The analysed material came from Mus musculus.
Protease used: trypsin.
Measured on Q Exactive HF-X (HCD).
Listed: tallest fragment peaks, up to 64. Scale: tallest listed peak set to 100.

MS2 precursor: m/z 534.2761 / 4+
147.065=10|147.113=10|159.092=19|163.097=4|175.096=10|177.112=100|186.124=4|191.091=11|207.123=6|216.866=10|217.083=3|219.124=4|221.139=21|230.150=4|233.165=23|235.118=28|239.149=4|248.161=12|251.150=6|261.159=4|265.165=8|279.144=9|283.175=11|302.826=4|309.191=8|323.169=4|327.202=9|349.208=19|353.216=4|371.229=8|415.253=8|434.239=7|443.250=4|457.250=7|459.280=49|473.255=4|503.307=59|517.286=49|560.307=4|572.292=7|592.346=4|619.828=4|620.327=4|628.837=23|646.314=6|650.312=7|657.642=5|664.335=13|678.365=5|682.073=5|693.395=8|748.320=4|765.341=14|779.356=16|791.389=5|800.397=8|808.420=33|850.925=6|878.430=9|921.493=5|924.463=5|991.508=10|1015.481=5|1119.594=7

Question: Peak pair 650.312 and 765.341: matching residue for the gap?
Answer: The peaks are 115.029 apart, matching aspartate (D) with residue mass 115.027.

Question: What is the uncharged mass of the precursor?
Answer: 2133.075 Da, from (m/z − 1.00728) × 4.

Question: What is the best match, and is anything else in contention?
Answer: KGTFTDDLHKLVDEWTTK
Confidence: very strong, 99%

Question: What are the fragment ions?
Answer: 147.11 (y_1); 159.09 (imm. W); 186.12 (b_2); 230.15 (y_2-H2O); 248.16 (y_2); 349.21 (y_3); 434.24 (b_4); 457.25 (y_11+++); 560.31 (y_9++); 572.29 (b_10++); 619.83 (b_11-H2O++); 620.33 (b_11-NH3++); 628.84 (b_11++); 646.31 (y_5-H2O); 650.31 (b_6); 664.34 (y_5); 678.37 (b_12++); 748.32 (b_7-NH3); 765.34 (b_7); 779.36 (y_6); 791.39 (b_14-H2O++); 800.40 (b_14++); 850.93 (y_14++); 878.43 (b_8); 924.46 (y_15++); 991.51 (y_8); 1015.48 (b_9); 1119.59 (y_9)

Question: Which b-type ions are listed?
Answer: b2, b4, b6, b7, b8, b9, b10, b11, b12 and b14.

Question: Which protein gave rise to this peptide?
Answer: Serine/threonine-protein kinase WNK2 (Wnk2, Q3UH66), residues 2056 to 2073.

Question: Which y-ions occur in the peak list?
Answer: y1, y2, y3, y5, y6, y8, y9, y11, y14 and y15.

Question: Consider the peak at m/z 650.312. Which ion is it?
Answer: The ion observed at m/z 650.312 is b_6. It represents the first 6 residues (KGTFTD), charge 1+.